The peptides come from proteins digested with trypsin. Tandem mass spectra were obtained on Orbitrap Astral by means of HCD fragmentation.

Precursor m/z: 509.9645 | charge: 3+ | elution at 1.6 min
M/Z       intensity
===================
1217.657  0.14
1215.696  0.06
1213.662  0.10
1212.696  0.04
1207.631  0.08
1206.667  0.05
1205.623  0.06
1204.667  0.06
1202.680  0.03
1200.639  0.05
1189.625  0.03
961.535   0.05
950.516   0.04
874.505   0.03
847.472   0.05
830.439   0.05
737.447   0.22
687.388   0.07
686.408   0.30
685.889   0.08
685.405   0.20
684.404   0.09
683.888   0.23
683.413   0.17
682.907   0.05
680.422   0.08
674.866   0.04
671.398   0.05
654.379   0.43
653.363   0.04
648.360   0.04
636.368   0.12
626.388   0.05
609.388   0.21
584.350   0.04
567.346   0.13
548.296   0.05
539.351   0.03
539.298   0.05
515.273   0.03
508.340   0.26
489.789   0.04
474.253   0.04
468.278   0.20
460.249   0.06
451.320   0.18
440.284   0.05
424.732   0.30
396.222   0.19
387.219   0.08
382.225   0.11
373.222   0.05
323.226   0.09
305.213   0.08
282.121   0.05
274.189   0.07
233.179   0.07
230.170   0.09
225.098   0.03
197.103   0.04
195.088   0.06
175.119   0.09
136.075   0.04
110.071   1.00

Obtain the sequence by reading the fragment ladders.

Given a precursor m/z of 509.9645 and a charge of 3+, the neutral mass equals 1526.872 Da.

We read the y series from the C-terminus, starting from water plus a proton (19.018):
y1 451.320: +432.302 = K(+304.21)
y2 508.340: +57.020 = G
y3 609.388: +101.048 = T
y4 680.422: +71.034 = A
y5 737.447: +57.025 = G
y6 874.505: +137.058 = H
y7 961.535: +87.030 = S
From the final y ion to the full peptide (MH+): 566.34 = a gap consistent with V + Y, after taking off the terminal +304.21

From the N-terminus, the b series, with one proton (1.007) as its origin:
b1 468.278: +467.271 = Y with the terminal +304.21
b2 567.346: +99.068 = V
b3 654.379: +87.033 = S

The peptide in the match is (tmtpro)-YVSHGATGK(tmtpro), at 1526.870 Da by calculation.

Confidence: 0.99
Ion assignments:
110.071  Imm-H
654.379  b3
424.732  b5 2+
508.340  y2
737.447  y5
609.388  y3
468.278  b1
396.222  b4 2+
451.320  y1
567.346  b2
636.368  b3-H2O
387.219  b4-H2O 2+
305.213  tag ion
680.422  y4
460.249  b6 2+
195.088  internal-HG
440.284  a1
282.121  internal-SHG
830.439  b5-H2O
626.388  a3
961.535  y7
197.103  internal-SH-CO
136.075  Imm-Y
539.351  a2
874.505  y6
225.098  internal-SH